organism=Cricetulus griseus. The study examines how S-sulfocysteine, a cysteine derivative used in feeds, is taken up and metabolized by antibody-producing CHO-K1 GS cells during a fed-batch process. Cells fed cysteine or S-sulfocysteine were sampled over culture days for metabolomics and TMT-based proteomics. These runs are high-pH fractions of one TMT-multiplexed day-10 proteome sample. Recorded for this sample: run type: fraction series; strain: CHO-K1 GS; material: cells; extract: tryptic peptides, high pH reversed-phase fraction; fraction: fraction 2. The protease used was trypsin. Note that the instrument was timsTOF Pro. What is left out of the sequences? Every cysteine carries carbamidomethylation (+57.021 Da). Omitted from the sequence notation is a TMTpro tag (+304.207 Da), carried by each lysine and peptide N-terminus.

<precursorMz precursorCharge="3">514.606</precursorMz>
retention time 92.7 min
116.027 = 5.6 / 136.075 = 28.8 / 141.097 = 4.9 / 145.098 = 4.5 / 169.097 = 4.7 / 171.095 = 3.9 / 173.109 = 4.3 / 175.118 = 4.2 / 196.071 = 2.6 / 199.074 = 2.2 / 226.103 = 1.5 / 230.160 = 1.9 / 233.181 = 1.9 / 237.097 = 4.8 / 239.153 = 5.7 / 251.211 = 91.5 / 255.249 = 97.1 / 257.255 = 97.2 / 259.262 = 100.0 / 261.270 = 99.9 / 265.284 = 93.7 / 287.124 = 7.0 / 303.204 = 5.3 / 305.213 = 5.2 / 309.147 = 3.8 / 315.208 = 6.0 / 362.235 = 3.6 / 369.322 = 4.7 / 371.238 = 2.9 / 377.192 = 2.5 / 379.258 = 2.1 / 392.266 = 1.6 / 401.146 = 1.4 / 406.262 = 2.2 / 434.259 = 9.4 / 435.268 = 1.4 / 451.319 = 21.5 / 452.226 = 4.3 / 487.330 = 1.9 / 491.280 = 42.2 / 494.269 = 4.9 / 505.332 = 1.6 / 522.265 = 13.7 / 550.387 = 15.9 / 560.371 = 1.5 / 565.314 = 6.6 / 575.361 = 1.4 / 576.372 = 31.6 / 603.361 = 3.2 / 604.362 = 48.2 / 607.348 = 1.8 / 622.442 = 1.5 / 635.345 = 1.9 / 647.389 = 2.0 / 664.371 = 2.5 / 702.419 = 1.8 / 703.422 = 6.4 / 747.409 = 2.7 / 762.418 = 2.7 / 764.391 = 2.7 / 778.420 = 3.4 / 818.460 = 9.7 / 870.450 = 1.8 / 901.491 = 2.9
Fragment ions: Imm-Y = 136.075; b2+ = 522.265; y4+ = 565.314; whole tag = 305.213; a2+ = 494.269; y3+ = 452.226; y1+ = 175.118; b1+ = 362.235; y6+ = 778.420; b4+ = 764.391; y5+ = 664.371; b3+ = 635.345; a3+ = 607.348
Peptide candidates:
1. GCIENVIYNR [90%]
PTMs: only the fixed ones | Monoisotopic mass: 1540.7993 Da | Bonds covered: 8 of 9 | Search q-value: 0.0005 | Stretches of unproven order: Y8-N9